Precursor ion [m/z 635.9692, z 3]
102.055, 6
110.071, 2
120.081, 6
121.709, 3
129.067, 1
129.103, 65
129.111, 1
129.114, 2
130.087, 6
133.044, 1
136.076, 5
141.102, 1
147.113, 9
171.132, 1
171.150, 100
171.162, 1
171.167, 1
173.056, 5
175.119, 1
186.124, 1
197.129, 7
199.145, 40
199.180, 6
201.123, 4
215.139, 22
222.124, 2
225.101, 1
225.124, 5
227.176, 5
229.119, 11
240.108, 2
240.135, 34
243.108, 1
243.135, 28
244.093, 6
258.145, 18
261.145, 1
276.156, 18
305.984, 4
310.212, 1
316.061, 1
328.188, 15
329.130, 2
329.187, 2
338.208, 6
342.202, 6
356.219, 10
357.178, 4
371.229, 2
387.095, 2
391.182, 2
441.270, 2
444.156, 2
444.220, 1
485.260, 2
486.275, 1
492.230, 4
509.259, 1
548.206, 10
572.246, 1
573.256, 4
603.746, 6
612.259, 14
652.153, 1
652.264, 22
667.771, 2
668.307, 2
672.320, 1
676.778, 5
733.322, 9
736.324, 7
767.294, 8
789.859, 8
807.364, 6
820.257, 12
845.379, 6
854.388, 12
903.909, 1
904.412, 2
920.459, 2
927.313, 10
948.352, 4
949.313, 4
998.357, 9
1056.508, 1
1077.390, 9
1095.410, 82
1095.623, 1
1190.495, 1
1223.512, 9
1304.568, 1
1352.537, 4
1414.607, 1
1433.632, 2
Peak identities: [(147.113, "y1"), (276.156, "y2"), (391.182, "y3"), (492.230, "y4"), (652.264, "y5"), (767.294, "y6"), (927.313, "y7"), (998.357, "y8"), (1095.410, "y9"), (548.206, "y9²⁺"), (1223.512, "y10"), (612.259, "y10²⁺"), (1352.537, "y11"), (676.778, "y11²⁺"), (733.322, "y12²⁺"), (789.859, "y13²⁺"), (854.388, "y14²⁺"), (903.909, "y15²⁺"), (199.145, "b2"), (328.188, "b3"), (441.270, "b4"), (129.103, "y1-H2O"), (130.087, "y1-NH3"), (258.145, "y2-H2O"), (1077.390, "y9-H2O"), (603.746, "y10-NH3²⁺"), (667.771, "y11-H2O²⁺"), (845.379, "y14-H2O²⁺"), (807.364, "b14-NH3²⁺"), (171.150, "a2"), (199.180, "internal LL-CO"), (201.123, "internal VE-CO"), (215.139, "internal EL-CO"), (225.124, "internal EL-H2O"), (227.176, "internal LL"), (229.119, "internal VE"), (243.135, "internal EL"), (329.130, "internal PAC[Carbamidomethyl]"), (338.208, "internal ELL-H2O"), (342.202, "internal VEL"), (356.219, "internal ELL"), (371.229, "internal LEK"), (444.156, "internal PAC[Carbamidomethyl]D"), (485.260, "internal ELLE"), (102.055, "Imm-E"), (133.044, "Imm-C(cam)"), (904.412, "y15²⁺ isotope")]
Sequence: VVELLEKPAC[Carbamidomethyl]DC[Carbamidomethyl]TDEK
Reliability: 99%
PTMs: carbamidomethylation on C10 and carbamidomethylation on C12
Formula: C79H132N20O30S2
Explained intensity: 80%
Cleavages seen: 15 of 15
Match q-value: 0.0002
Organism: Clostridioides difficile
Measured neutral mass: 1904.886 Da
Order not shown by the fragments: none

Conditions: Sample origin: Clostridioides difficile 630. Sample details: strain: 630; material: spores; extract: total spore proteins, urea 8 M. Cleavage enzyme: trypsin. Fragmentation was carried out by HCD, with Q Exactive HF as the instrument.